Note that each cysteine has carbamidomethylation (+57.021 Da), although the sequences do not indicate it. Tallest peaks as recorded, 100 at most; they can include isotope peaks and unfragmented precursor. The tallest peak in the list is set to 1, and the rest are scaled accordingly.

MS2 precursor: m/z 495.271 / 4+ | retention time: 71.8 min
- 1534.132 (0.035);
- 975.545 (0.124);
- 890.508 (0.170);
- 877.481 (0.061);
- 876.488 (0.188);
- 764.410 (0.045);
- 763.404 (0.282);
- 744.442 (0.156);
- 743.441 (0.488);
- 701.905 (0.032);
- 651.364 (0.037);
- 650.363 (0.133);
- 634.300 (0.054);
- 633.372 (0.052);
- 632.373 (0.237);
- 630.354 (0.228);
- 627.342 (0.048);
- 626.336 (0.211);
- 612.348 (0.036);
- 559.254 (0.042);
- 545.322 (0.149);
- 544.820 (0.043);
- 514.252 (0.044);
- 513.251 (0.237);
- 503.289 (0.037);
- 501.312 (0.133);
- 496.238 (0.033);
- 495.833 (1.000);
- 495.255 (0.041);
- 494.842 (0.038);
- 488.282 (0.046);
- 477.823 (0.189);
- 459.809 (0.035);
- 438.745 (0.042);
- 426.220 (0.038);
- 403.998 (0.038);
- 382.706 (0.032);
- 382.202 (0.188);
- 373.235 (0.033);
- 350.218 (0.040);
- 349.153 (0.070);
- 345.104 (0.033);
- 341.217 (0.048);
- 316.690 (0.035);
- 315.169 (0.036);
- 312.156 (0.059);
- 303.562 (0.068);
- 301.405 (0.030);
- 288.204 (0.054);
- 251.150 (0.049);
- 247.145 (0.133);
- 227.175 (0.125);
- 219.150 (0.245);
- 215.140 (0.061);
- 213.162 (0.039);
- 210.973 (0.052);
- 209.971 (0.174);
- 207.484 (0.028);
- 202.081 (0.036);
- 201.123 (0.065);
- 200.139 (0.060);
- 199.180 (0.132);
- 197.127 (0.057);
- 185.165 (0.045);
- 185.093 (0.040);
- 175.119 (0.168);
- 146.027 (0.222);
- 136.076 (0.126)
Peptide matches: {"NSFNISNLLVLHLSHNR": 0.99}
Modified residues: none; Formula: C87H140N28O25; Intensity explained: 28%; Backbone bonds with an ion: 11 of 16; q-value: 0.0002; Organism: Homo sapiens; Measured neutral mass: 1977.055 Da; Stretches of unproven order: N1-S2, N4-I5, S6-L8, H15-N16
Identified fragments: 175.119 is y1 +R | 426.220 is y3 +HN | 513.251 is y4 +S | 626.336 is y5 +L | 763.404 is y6 +H | 382.202 is y6^2+ | 876.488 is y7 +L | 438.745 is y7^2+ | 975.545 is y8 +V | 488.282 is y8^2+ | 544.820 is y9^2+ +L | 701.905 is y12^2+ +SNL | 202.081 is b2 +NS | 349.153 is b3 +F | 559.254 is b5-17 | 315.169 is internal-NIS | 341.217 is internal-NLL | 350.218 is internal-VLH | 382.706 is y6^2+ isotope | 514.252 is y4 isotope | 627.342 is y5 isotope | 764.410 is y6 isotope

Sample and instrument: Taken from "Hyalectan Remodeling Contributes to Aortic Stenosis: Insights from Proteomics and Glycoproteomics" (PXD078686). Sample: Homo sapiens. Recorded for this sample: material: aortic valve leaflet; extract: 4 M guanidine hydrochloride extract (core matrisome), deglycosylated. Proteins were cut into peptides with trypsin. Fragmentation: HCD; instrument: Q Exactive HF.